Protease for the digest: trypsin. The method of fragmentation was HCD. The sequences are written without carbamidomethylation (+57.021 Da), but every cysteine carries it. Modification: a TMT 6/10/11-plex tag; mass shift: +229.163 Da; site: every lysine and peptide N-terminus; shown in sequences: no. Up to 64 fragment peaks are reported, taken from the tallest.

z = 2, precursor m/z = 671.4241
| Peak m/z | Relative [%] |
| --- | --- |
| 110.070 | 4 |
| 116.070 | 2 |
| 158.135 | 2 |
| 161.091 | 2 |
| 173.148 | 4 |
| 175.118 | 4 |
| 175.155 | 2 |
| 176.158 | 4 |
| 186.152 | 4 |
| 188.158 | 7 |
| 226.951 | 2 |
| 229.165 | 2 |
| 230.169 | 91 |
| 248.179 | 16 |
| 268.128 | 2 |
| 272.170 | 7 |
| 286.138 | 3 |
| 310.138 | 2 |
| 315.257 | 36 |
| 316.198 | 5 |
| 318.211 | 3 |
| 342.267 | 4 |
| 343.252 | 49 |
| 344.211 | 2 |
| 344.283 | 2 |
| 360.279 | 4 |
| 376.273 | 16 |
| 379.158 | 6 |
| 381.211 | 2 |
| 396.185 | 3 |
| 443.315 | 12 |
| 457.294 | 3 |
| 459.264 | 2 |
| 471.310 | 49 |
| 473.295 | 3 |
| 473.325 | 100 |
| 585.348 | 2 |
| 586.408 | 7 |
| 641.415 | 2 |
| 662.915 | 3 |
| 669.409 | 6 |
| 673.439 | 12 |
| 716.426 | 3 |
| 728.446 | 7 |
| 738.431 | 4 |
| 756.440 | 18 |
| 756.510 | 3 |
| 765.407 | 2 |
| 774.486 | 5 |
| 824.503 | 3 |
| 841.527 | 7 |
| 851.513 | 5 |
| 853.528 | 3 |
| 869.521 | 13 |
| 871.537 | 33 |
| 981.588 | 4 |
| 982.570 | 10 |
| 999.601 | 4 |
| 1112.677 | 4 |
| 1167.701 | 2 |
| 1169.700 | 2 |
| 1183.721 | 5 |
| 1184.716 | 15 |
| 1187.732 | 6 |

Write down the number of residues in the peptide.
8 amino acid residues.

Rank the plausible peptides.
IQPTSLPK, secure

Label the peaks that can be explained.
376.27 (y1+); 473.33 (y2+); 586.41 (y3+); 673.44 (y4+); 774.49 (y5+); 871.54 (y6+); 999.60 (y7+); 343.25 (b1+); 471.31 (b2+); 669.41 (b4+); 756.44 (b5+); 869.52 (b6+); 853.53 (y6-H2O+); 981.59 (y7-H2O+); 982.57 (y7-NH3+); 738.43 (b5-H2O+); 851.51 (b6-H2O+); 315.26 (a1+); 443.32 (a2+); 641.42 (a4+); 728.45 (a5+); 841.53 (a6+); 662.92 (precursor-NH3++); 268.13 (PTS-H2O internal); 286.14 (PTS internal); 230.17 (whole tag)

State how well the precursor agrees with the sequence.
Error -7.2 ppm vs. calculated m/z 671.4289.

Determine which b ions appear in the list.
b1, b2, b4, b5 and b6.

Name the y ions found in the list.
y1, y2, y3, y4, y5, y6 and y7.

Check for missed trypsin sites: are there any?
None present.